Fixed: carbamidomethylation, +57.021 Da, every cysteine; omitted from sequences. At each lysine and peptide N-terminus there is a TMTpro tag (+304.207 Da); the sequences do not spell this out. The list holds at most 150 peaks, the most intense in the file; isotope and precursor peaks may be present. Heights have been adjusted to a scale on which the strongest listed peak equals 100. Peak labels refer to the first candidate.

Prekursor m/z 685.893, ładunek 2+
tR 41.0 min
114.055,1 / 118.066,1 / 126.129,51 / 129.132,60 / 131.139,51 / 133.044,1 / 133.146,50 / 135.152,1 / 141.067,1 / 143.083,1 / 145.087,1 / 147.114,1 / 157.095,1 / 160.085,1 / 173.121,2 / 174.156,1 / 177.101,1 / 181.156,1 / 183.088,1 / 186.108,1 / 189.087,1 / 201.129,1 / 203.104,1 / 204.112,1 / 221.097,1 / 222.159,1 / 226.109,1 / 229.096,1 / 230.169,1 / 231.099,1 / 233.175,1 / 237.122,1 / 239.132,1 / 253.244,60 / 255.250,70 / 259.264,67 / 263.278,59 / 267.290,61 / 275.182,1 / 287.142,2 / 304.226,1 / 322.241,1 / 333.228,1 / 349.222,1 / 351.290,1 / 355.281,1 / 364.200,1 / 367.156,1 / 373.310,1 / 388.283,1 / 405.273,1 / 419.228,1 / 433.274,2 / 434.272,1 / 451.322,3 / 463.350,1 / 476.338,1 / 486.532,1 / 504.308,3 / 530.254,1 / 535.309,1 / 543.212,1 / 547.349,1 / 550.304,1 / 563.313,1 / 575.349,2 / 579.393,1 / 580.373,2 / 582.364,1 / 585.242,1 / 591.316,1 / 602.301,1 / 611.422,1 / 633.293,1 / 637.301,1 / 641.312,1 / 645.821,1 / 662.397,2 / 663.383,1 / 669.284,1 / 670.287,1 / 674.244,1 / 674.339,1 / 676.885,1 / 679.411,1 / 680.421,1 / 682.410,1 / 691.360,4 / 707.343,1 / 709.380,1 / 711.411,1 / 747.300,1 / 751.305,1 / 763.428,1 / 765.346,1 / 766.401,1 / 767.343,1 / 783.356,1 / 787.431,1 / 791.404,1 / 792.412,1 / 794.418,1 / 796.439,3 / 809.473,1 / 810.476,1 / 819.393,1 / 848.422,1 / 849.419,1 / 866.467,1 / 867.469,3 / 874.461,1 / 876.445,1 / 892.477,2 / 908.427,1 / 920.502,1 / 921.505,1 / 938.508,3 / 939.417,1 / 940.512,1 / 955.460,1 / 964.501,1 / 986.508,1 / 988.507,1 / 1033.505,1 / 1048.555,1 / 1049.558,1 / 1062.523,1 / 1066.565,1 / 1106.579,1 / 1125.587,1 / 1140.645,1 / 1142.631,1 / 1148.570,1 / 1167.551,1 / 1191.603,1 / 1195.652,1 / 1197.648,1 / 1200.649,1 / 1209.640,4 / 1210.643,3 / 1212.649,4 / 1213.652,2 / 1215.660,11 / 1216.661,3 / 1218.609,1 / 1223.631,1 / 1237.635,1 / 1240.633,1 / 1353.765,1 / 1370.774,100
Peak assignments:
  451.322 y(1) +K
  580.373 y(2) +E
  796.439 y(4) +SE
  867.469 y(5) +A
  938.508 y(6) +A
  433.274 b(1) +Q
  504.308 b(2) +A
  575.349 b(3) +A
  920.502 y(6)-H2O
  405.273 a(1)
  547.349 a(3)
  676.885 precursor-H2O(2+)
  1370.774 precursor
  126.129 tag reporter
  129.132 tag reporter
  131.139 tag reporter
  133.146 tag reporter
  135.152 tag reporter
  921.505 y(6)-H2O isotope
Proposed sequence: QAASEEK (highly likely)
Molecular formula: C46[13C]14H101N11[15N]4O20 | Calculated monoisotopic mass: 1369.7698 Da | Share of listed intensity explained: 44% | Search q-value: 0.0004 | Order not fixed by the main ion series: S4-E5

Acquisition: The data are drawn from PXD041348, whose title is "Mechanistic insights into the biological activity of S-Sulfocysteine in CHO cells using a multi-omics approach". Sample: Cricetulus griseus. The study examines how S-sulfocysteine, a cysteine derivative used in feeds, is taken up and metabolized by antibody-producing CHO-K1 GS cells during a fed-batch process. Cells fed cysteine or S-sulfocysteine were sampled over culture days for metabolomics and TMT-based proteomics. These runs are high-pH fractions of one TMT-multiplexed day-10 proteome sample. Experimental condition: run type: fraction series; strain: CHO-K1 GS; material: cells; extract: tryptic peptides, high pH reversed-phase fraction; fraction: fraction 1. The protease used was trypsin. Run on timsTOF Pro.